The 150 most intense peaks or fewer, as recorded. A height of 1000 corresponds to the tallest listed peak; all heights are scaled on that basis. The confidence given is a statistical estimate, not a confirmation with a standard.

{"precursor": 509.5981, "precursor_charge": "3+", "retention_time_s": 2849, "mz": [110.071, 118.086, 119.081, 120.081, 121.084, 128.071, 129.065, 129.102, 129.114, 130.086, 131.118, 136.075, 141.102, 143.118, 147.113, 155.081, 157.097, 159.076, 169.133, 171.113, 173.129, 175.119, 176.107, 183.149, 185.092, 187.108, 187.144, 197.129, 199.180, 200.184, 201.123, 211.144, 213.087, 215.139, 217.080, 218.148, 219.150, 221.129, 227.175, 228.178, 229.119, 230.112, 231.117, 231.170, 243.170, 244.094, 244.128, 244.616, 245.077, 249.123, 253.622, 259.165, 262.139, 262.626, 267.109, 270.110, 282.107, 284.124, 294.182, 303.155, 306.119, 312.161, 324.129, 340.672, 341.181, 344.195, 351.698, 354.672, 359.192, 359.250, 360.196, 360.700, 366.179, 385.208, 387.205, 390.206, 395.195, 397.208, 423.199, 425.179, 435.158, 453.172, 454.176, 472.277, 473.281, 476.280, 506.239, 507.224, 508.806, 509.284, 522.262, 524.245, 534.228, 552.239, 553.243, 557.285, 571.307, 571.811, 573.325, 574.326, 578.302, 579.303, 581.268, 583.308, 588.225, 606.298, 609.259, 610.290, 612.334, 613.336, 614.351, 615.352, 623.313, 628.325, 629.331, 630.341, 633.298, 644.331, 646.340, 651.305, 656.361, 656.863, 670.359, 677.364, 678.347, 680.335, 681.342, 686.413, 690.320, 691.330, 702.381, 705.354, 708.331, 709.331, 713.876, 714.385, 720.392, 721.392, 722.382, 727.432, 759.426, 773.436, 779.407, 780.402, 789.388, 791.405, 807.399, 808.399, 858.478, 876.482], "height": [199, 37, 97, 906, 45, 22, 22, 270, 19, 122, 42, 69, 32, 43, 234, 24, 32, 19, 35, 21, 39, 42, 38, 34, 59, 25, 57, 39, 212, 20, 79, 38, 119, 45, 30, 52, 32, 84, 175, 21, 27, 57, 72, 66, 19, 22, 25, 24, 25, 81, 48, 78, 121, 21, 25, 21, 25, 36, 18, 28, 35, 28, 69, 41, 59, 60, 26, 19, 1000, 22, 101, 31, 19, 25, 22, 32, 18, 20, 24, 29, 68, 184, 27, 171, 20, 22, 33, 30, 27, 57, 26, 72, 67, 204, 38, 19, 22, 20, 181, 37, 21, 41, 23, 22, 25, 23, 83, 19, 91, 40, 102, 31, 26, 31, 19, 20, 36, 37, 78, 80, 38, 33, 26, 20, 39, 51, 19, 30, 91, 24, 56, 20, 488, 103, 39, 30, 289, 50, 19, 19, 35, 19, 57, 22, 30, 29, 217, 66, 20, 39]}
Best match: EGHEVVGVFTIPDK (confidence 0.99)
Modified residues: none; Monoisotopic mass: 1525.7777 Da; Error: -3.4 ppm; Bond coverage: 11 of 13; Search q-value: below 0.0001; Protein: Cytosolic 10-formyltetrahydrofolate dehydrogenase (Aldh1l1, Q8R0Y6); Position in protein: 22-35; Protein's organism: Mus musculus; Precursor neutral mass: 1525.772 Da
Fragment assignments: 147.113 (y1), 262.139 (y2), 359.192 (y3), 472.277 (y4), 573.325 (y5), 720.392 (y6), 876.482 (y8), 324.129 (b3), 453.172 (b4), 552.239 (b5), 651.305 (b6), 708.331 (b7), 354.672 (b7²⁺), 807.399 (b8), 129.102 (y1-H2O), 130.086 (y1-NH3), 244.128 (y2-H2O), 341.181 (y3-H2O), 702.381 (y6-H2O), 351.698 (y6-H2O²⁺), 858.478 (y8-H2O), 306.119 (b3-H2O), 435.158 (b4-H2O), 534.228 (b5-H2O), 633.298 (b6-H2O), 690.320 (b7-H2O), 789.388 (b8-H2O), 395.195 (b8-H2O²⁺), 159.076 (a2), 425.179 (a4), 524.245 (a5), 623.313 (a6), 680.335 (a7), 779.407 (a8), 157.097 (int(VG)), 183.149 (int(IP-CO)), 185.092 (int(PD-CO)), 187.144 (int(TI-CO)), 197.129 (int(TI-H2O)), 201.123 (int(EV-CO)), 211.144 (int(IP)), 213.087 (int(PD)), 215.139 (int(TI)), 221.129 (int(FT-CO)), 229.119 (int(EV)), 249.123 (int(FT)), 267.109 (int(HE)), 366.179 (int(HEV)), 385.208 (int(EVVG)), 423.199 (int(GHEV)), 110.071 (H immonium), 120.081 (F immonium), 121.084 (F immonium iso1), 360.196 (y3 iso1), 454.176 (b4 iso1), 473.281 (y4 iso1), 553.243 (b5 iso1), 574.326 (y5 iso1), 681.342 (a7 iso1), 691.330 (b7-H2O iso1), 709.331 (b7 iso1), 721.392 (y6 iso1), 808.399 (b8 iso1)

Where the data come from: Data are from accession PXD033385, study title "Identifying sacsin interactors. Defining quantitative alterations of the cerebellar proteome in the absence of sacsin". The study's record names Homo sapiens and Mus musculus. Sample details: strain: C57BL/6; material: cerebellum; genotype: wild type; extract: whole tissue lysate (8 M urea); method: Orbitrap Exploris 480. The peptides result from digestion with trypsin. Fragmentation | HCD.